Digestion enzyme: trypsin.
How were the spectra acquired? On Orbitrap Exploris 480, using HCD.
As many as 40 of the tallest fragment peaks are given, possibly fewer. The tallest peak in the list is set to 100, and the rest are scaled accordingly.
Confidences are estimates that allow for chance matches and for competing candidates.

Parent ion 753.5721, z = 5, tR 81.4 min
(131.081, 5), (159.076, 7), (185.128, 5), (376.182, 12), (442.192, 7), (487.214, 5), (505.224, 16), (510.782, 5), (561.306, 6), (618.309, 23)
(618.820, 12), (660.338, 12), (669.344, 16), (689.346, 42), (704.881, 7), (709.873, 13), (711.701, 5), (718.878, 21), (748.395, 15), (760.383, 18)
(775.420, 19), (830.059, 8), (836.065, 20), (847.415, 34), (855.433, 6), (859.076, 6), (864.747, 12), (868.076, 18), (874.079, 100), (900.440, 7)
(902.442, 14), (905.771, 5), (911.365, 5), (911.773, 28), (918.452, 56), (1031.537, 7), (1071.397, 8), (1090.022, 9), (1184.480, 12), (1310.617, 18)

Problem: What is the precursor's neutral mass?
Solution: It is 3762.824 Da, since (m/z − 1.00728) × 5 gives that value.

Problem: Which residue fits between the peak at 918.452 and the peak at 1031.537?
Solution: The gap is 113.085, which matches leucine or isoleucine (L/I), residue mass 113.084.

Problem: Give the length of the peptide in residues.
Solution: Length: 34 residues.

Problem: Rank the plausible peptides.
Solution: EIVQRLSGHTDTVLC[Carbamidomethyl]TAC[Carbamidomethyl]HPTENIIASAALENDK, 0.99

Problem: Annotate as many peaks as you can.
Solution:
874.079 → b23(3+)
918.452 → y9
689.346 → y6
847.415 → y8
911.773 → b24(3+)
618.309 → y5
718.878 → b13(2+)
836.065 → b22(3+)
775.420 → b14(2+)
1310.617 → b23(2+)
760.383 → y7
669.344 → b12(2+)
505.224 → y4
709.873 → b13-H2O(2+)
376.182 → y3
660.338 → b12-H2O(2+)
618.820 → b11(2+)
1090.022 → b19(2+)
442.192 → internal PTEN
900.440 → y9-H2O
1031.537 → y10
159.076 → internal AS
561.306 → b10(2+)
855.433 → b15(2+)
131.081 → internal AS-CO
185.128 → internal IA
487.214 → y4-H2O
510.782 → b9(2+)